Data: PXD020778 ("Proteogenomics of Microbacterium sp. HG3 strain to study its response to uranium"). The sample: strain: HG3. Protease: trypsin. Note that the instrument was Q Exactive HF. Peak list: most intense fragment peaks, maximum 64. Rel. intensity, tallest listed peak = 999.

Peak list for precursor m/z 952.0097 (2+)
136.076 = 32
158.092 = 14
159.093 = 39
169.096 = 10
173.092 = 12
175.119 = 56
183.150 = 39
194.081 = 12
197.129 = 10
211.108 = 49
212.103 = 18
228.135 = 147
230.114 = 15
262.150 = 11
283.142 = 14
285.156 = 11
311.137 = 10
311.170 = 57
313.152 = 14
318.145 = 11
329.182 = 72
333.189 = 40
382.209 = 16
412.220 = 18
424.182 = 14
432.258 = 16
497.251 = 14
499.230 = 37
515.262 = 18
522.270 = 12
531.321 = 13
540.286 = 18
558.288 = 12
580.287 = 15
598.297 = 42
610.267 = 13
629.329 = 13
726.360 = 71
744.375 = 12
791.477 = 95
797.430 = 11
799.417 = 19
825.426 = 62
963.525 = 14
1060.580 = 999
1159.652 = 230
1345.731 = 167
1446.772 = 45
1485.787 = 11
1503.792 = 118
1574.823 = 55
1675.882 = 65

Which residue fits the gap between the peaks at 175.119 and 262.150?
gap=87.031; residue=serine (S); residue mass=87.032

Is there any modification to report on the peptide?
No.

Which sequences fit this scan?
VQTAGTWVPGDFIVVASR 99%

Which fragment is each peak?
- y1, 175.119
- y2, 262.150
- y3, 333.189
- y4, 432.258
- y5, 531.321
- y7, 791.477
- y9, 963.525
- y10, 1060.580
- y11, 1159.652
- y12, 1345.731
- y13, 1446.772
- y14, 1503.792
- y15, 1574.823
- y16, 1675.882
- b2, 228.135
- b3, 329.182
- b6, 558.288
- b7, 744.375
- y1-NH3, 158.092
- y14-H2O, 1485.787
- b2-NH3, 211.108
- b3-H2O, 311.170
- b4-H2O, 382.209
- b6-H2O, 540.286
- b7-H2O, 726.360
- b8-H2O, 825.426
- internal TA, 173.092
- internal VP, 197.129
- internal QT-H2O, 212.103
- internal QT, 230.114
- internal PGDFIV, 629.329
- immonium W, 159.093

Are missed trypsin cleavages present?
No missed cleavages.